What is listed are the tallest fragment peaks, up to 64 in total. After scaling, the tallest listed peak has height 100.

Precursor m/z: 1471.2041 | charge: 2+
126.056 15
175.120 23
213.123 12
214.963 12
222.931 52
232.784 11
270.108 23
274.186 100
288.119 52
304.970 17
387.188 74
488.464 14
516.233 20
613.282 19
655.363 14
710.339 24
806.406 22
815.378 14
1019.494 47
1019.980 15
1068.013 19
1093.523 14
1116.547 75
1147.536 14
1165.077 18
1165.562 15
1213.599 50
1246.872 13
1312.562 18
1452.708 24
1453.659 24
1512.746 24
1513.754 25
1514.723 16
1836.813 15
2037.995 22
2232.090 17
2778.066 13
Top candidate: [Acetyl]-SSAVEPPPPPPPESAPSKPSAAGAGGSSSGNK
Probability: 90%
Mass error: -5.6 ppm
Bonds covered: 8 of 31
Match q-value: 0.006
Protein: SWI/SNF-related matrix-associated actin-dependent regulator of chromatin subfamily A member 5 (Smarca5, Q91ZW3)
Species: Mus musculus
Stretches of unproven order: S1-A3, P10-K18, P19-K32
Peak labels: 270.11 [b3-H2O], 288.12 [b3], 387.19 [b4], 516.23 [b5], 613.28 [b6], 710.34 [b7], 1019.49 [y23 2+], 1068.01 [y24 2+], 1116.55 [y25 2+], 1147.54 [y14], 1165.08 [y26 2+], 1213.60 [y27 2+], 1512.75 [y18-H2O], 1513.75 [y18-H2O 13C], 2038.00 [y23], 2232.09 [y25]

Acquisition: Sampled organism(s): Mus musculus. The peptides come from proteins digested with trypsin. Fragmentation: HCD; instrument: Q Exactive HF.